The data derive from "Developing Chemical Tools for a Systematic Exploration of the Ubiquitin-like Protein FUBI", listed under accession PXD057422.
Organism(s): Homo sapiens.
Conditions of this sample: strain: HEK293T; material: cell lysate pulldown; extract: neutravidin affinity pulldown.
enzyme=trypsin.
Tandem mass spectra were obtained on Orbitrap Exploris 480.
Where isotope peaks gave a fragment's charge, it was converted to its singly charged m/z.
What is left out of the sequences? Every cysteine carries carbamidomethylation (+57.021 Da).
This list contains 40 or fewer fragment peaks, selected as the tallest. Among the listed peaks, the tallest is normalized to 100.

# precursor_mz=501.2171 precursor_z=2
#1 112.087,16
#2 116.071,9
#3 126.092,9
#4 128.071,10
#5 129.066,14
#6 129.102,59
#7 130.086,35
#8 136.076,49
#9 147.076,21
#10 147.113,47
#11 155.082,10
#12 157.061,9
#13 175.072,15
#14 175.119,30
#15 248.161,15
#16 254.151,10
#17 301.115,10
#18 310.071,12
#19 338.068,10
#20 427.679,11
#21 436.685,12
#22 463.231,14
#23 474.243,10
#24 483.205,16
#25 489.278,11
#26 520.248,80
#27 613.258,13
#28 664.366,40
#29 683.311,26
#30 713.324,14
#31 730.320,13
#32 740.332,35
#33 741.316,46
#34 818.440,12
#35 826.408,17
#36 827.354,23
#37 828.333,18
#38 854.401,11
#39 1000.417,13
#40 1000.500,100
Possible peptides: {"SSSGYGGGSSR": "99%"}
Modifications: none | Elemental formula: C38H60N14O18 | Precursor error: -1.4 ppm | Observed mass: 1000.420 Da | Peptide ends: one end was not made by the enzyme
Explained peaks: 112.087 imm R-NH3, 136.076 imm Y, 147.076 a2, 157.061 b2-H2O, 175.072 b2, 175.119 y1, 301.115 b4-H2O, 463.231 y5, 520.248 y6, 683.311 y7, 740.332 y8